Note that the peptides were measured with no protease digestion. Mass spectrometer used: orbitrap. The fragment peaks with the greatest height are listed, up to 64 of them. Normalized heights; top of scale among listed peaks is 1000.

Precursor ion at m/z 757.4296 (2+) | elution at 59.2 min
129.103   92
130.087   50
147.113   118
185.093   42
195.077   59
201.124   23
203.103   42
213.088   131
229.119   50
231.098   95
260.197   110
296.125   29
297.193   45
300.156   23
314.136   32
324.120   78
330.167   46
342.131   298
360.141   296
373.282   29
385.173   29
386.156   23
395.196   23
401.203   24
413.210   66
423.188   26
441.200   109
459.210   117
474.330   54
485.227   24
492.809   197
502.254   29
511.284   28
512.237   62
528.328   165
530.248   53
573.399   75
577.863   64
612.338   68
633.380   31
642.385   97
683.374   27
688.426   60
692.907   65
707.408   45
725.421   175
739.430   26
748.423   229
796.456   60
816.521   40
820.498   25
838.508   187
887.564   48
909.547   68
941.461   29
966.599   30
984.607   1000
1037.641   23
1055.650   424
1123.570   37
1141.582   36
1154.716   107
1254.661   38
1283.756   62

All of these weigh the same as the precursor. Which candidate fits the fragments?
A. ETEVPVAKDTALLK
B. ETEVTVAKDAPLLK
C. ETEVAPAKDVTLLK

C, peptide ETEVAPAKDVTLLK.

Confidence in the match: near certain
Annotation: 129.103 -> y1-H2O, 130.087 -> y1-NH3, 147.113 -> y1, 201.124 -> int. VT, 203.103 -> a2, 213.088 -> b2-H2O, 229.119 -> int. EV, 231.098 -> b2, 260.197 -> y2, 297.193 -> int. PAK, 300.156 -> int. EVA, 330.167 -> int. TEV, 342.131 -> b3-H2O, 360.141 -> b3, 373.282 -> y3, 401.203 -> int. TEVA, 441.200 -> b4-H2O, 459.210 -> b4, 474.330 -> y4, 492.809 -> y9²⁺, 502.254 -> a5, 512.237 -> b5-H2O, 528.328 -> y10²⁺, 530.248 -> b5, 573.399 -> y5, 577.863 -> y11²⁺, 612.338 -> int. PAKDVT, 633.380 -> y12-H2O²⁺, 642.385 -> y12²⁺, 688.426 -> y6, 692.907 -> y13²⁺, 748.423 -> prec-H2O²⁺, 816.521 -> y7, 887.564 -> y8, 941.461 -> b9, 966.599 -> y9-H2O, 984.607 -> y9, 1037.641 -> y10-H2O, 1055.650 -> y10, 1123.570 -> b11-H2O, 1141.582 -> b11, 1154.716 -> y11, 1254.661 -> b12, 1283.756 -> y12